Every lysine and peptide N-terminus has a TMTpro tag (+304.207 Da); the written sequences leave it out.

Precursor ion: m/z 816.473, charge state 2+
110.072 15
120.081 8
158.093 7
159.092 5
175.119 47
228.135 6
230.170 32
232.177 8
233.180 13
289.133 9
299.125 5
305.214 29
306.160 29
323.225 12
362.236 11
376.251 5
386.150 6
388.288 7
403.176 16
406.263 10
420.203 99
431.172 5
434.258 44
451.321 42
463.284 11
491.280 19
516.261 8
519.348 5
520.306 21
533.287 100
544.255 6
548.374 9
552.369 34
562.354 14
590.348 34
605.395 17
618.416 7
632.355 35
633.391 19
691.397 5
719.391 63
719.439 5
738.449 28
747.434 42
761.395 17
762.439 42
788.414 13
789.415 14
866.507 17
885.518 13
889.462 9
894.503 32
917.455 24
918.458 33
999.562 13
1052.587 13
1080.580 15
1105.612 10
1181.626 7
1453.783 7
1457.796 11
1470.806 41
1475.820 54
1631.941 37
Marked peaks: {"451.321": "y1", "552.369": "y2", "738.449": "y3", "885.518": "y4", "999.562": "y5", "362.236": "b1", "463.284": "b2", "520.306": "b3", "633.391": "b4", "747.434": "b5", "894.503": "b6", "1080.580": "b7", "1181.626": "b8", "434.258": "y4-H2O++", "491.280": "y5-H2O++", "605.395": "a4", "719.439": "a5", "866.507": "a6", "1052.587": "a7", "1631.941": "precursor", "120.081": "Imm-F", "159.092": "Imm-W", "305.214": "cleaved tag"}
Sequences that fit:
#1 GTGINFWTK | very strong, 99%
Modifications: only the fixed ones; Elemental formula: C64[13C]14H120N14[15N]4O19; Calculated mass: 1630.9328 Da; Backbone bonds with an ion: 8 of 8; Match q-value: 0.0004; Protein: Protein phosphatase 1 regulatory subunit 12B (PPP1R12B, O60237); Protein positions: 807-815; Protein's organism: Homo sapiens

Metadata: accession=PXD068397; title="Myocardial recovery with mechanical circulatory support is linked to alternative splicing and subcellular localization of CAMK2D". Derived from Homo sapiens. Protease for the digest: trypsin. The mass spectrometer was Q Exactive HF-X. These are deconvoluted peaks, so an ion of higher charge, the precursor included, can appear at its 1+ m/z.